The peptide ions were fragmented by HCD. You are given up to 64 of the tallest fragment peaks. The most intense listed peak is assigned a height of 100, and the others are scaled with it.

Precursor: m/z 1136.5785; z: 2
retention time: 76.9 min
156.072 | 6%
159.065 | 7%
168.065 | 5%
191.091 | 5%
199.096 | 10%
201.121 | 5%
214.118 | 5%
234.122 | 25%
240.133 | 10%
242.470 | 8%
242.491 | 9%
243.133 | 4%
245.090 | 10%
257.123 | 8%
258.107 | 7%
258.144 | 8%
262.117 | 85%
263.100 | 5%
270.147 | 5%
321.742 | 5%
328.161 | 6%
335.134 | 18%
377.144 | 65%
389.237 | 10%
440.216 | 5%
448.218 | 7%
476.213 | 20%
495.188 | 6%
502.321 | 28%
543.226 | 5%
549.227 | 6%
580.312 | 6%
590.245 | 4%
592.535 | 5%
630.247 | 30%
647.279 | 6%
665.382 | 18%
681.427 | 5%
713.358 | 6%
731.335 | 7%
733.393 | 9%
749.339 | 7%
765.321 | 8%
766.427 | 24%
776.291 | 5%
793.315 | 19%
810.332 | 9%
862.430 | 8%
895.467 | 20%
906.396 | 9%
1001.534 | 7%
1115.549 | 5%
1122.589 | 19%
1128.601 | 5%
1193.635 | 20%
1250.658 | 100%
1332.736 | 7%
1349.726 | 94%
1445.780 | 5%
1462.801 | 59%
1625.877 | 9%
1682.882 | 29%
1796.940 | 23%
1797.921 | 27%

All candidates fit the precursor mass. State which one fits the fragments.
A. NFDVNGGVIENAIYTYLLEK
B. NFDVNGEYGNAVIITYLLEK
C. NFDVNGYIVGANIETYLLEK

The answer is NFDVNGYIVGANIETYLLEK, option C. Matched fragment ions of the b and y series: 12 for A, 12 for B and 19 for C.

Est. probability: 99%
Identified fragments: y11 = 1250.658; y12 = 1349.726; b2 = 262.117; b3 = 377.144; y13 = 1462.801; b6-NH3 = 630.247; y15 = 1682.882; y4 = 502.321; a2 = 234.122; y6 = 766.427; y16 = 1796.940; b4 = 476.213; y10 = 1193.635; y7 = 895.467; b7-NH3 = 793.315; y9 = 1122.589; int NGY = 335.134; y5 = 665.382; b2-NH3 = 245.090; y3 = 389.237; y14 = 1625.877; b8-NH3 = 906.396; b7 = 810.332; y2-H2O = 258.144; a4 = 448.218; b6 = 647.279; y13-NH3 = 1445.780; int FD = 263.100; int VN = 214.118; b5 = 590.245; int IE = 243.133